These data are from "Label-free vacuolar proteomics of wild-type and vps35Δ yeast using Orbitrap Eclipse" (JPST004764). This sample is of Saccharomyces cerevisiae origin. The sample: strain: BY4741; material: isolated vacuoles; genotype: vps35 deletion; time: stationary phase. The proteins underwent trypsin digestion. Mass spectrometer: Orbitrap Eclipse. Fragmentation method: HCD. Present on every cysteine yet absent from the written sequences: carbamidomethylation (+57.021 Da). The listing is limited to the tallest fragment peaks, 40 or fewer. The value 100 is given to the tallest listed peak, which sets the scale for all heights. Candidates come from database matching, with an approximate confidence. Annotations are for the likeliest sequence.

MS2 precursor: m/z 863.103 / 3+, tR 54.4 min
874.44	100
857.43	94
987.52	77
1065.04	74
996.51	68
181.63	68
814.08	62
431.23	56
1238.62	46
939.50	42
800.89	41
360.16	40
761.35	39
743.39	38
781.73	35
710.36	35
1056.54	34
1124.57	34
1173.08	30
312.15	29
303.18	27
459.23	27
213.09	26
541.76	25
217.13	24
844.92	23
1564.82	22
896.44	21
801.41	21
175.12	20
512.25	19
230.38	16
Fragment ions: 175.12 y1 +R; 303.18 y2 +Q; 761.35 y6; 874.44 y7 +L; 987.52 y8 +L; 1124.57 y9 +H; 1238.62 y10 +N; 1564.82 y13 +VQV; 996.51 y17++; 1065.04 y18++ +H; 743.39 y19+++ +V; 781.73 y20+++ +D; 814.08 y21+++ +P; 360.16 b3 +FPD; 459.23 b4 +V; 512.25 b9++; 800.89 b14++; 857.43 b15++ +L; 1056.54 y18-NH3++; 217.13 a2; 431.23 a4; 213.09 internal-PD; 312.15 internal-PDV
Assignment: FPDVHDAIQVQVNHLLNSQEQR 99%
PTMs: none; Formula: C112H175N35O36; Monoisotopic mass: 2586.2939 Da; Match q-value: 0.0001; Species: Saccharomyces cerevisiae; Measured neutral mass: 2586.287 Da; Order not fixed by the main ion series: D6-Q9, V10-V12, N17-E20